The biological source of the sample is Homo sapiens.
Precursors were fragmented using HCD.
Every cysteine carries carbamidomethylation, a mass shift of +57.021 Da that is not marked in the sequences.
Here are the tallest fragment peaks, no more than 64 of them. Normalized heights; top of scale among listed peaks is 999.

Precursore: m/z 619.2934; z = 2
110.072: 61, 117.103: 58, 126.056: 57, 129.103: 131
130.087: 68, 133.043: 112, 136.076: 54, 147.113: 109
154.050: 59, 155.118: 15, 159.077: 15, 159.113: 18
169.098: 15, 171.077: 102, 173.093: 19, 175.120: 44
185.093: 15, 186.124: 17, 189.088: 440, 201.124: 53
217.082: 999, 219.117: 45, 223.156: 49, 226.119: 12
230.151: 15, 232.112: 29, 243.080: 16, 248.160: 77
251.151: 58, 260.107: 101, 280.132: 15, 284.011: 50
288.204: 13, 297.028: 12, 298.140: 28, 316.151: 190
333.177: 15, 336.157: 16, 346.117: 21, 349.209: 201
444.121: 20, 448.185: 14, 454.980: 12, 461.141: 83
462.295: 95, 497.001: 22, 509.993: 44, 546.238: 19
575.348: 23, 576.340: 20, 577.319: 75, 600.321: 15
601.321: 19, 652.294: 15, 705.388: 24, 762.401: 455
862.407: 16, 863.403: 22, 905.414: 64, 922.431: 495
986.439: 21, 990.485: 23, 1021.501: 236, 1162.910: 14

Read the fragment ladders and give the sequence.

Precursor record: m/z 619.2934 | charge 2+ | neutral mass 1236.572 Da.

y series | from C-terminus | start H2O + H+ (19.018):
y1 147.113: +128.095 = K
y2 248.160: +101.047 = T
y3 349.209: +101.049 = T
y4 462.295: +113.086 = L/I
y5 577.319: +115.024 = D
y7 762.401: +185.082 = a mass that would fit A + N, or G + Q
y8 922.431: +160.030 = C(+57.02)
y9 1021.501: +99.070 = V
Delta mass, final y ion to intact peptide (MH+): 216.08 = a mass that would fit D + T, or E + S

Beginning at a proton (1.007), read the b ions from the N-terminus:
b2 217.082: +216.075 = a mass that would fit D + T, or E + S
b3 316.151: +99.069 = V

Sequence with mass gaps: <216.075>VC<185.082>DLTTK. Leu and Ile weigh the same, so both are written L.

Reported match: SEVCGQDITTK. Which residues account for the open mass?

Gap 216.075 -> SE (216.075)
Gap 185.082 -> GQ (185.080)
The peptide's calculated mass is 1236.566 Da.

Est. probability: 99%
Assigned peaks:
  129.10 y1-H2O
  130.09 y1-NH3
  133.04 immonium C(cam)
  147.11 y1
  189.09 a2
  217.08 b2
  230.15 y2-H2O
  232.11 int VC-CO
  248.16 y2
  260.11 int VC
  298.14 b3-H2O
  316.15 b3
  346.12 int CGQ
  349.21 y3
  462.30 y4
  577.32 y5
  762.40 y7
  905.41 y8-NH3
  922.43 y8
  1021.50 y9